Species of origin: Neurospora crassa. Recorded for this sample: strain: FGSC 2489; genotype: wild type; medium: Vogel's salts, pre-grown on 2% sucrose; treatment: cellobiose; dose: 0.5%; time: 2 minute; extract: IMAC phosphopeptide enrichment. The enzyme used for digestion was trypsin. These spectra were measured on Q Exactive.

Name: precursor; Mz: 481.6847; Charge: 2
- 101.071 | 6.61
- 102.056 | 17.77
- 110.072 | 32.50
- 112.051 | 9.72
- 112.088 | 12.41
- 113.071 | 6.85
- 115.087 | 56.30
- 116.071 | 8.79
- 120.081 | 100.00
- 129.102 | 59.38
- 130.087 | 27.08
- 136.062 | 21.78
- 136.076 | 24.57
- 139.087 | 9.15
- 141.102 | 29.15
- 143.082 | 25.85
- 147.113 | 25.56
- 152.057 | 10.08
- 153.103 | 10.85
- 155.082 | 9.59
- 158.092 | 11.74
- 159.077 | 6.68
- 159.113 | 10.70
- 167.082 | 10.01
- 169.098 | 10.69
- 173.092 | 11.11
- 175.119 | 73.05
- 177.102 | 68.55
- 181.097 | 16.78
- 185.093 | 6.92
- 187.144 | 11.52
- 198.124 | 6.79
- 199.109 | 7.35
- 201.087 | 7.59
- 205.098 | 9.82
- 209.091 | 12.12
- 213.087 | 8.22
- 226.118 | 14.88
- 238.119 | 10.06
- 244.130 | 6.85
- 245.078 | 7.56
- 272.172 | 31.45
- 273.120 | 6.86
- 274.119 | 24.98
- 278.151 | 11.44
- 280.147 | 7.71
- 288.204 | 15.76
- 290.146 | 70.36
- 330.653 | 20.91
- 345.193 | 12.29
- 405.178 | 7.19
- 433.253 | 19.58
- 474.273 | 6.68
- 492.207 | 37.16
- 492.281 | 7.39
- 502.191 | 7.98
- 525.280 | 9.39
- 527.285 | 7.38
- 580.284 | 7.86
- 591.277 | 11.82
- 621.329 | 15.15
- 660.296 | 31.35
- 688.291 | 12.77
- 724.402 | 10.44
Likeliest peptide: GFS[+79.9663]VSDDR - high, 99%
Elemental formula: C36H56N11O18P; Monoisotopic mass: 961.3542 Da; Error: +0.6 ppm; Cleavages seen: 6 of 7; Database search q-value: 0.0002; Organism: Neurospora crassa; Neutral mass: 961.355 Da; Residues whose order the peaks leave open: G1-F2
Annotation: imm R-NH3 at 112.088 | imm F at 120.081 | y1-NH3 at 158.092 | y1 at 175.119 | a2 at 177.102 | b2 at 205.098 | y2-NH3 at 273.120 | b3-H3PO4 at 274.119 | y2 at 290.146 | y6-H3PO4(2+) at 330.653 | y3 at 405.178 | y4 at 492.207 | y5 at 591.277 | y6-H3PO4 at 660.296